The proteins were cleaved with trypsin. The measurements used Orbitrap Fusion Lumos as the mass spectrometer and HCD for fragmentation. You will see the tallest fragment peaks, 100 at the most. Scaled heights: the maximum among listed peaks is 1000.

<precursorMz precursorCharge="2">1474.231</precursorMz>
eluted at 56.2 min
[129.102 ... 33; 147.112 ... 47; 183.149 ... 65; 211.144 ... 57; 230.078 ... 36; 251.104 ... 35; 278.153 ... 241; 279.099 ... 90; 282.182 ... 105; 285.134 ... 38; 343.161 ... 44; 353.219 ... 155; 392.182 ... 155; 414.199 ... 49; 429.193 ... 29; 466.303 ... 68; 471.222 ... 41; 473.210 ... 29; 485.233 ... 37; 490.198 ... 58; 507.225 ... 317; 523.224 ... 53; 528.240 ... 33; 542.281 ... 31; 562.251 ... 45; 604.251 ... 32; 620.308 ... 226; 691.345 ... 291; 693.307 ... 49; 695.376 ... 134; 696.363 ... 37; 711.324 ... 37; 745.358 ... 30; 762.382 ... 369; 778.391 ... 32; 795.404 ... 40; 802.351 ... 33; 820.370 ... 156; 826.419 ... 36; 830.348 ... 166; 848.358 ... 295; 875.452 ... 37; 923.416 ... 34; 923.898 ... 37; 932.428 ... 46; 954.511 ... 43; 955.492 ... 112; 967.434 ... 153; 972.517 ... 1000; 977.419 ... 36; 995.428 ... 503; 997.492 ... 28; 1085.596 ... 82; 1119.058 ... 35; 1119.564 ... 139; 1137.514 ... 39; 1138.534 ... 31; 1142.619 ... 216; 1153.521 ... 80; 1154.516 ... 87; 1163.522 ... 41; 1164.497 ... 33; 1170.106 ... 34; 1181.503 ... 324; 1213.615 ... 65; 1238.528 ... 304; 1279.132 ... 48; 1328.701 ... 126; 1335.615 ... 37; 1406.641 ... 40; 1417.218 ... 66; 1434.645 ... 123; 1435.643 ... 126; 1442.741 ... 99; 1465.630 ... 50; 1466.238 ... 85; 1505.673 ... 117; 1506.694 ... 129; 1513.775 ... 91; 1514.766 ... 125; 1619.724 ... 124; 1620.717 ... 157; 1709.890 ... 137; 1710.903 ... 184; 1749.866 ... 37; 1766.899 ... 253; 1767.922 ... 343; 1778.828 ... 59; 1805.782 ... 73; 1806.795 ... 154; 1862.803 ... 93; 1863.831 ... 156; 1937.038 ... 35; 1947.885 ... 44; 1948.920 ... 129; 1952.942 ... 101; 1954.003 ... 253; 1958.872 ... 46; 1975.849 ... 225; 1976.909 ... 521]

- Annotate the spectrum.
  129.10 [y1-H2O]; 147.11 [y1]; 183.15 [internal LP-CO]; 211.14 [internal LP]; 230.08 [internal ND]; 251.10 [a2]; 278.15 [y2]; 279.10 [b2]; 282.18 [internal PIA]; 285.13 [internal HF]; 343.16 [internal IND]; 353.22 [internal PIAA]; 392.18 [b3]; 414.20 [internal AIND]; 466.30 [internal PIAAI]; 473.21 [internal STHF]; 490.20 [y4-NH3]; 507.23 [y4]; 523.22 [b4]; 620.31 [y5]; 691.35 [y6]; 745.36 [y7-NH3]; 762.38 [y7]; 830.35 [b7-H2O]; 848.36 [b7]; 875.45 [y8]; 923.42 [b16-NH3++]; 954.51 [y9-H2O]; 955.49 [y9-NH3]; 967.43 [a8]; 972.52 [y9]; 977.42 [b8-H2O]; 995.43 [b8]; 1085.60 [y10]; 1119.06 [y20++]; 1142.62 [y11]; 1181.50 [b9]; 1238.53 [b10]; 1328.70 [y12]; 1434.65 [b12]; 1435.64 [b12 13C]; 1442.74 [y13]; 1505.67 [b13]; 1513.78 [y14]; 1514.77 [y14 13C]; 1619.72 [b14]; 1620.72 [b14 13C]; 1709.89 [y16]; 1710.90 [y16 13C]; 1749.87 [y17-NH3]; 1766.90 [y17]; 1805.78 [b15]; 1806.80 [b15 13C]; 1862.80 [b16]; 1958.87 [b17-NH3]

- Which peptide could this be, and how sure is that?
  DYLMSTHFWGPVANWGLPIAAINDMK, 0.90

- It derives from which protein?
  Mitochondrial pyruvate carrier 1 (Mpc1, P63030), residues 20 to 45.

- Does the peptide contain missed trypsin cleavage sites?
  Missed cleavages: none.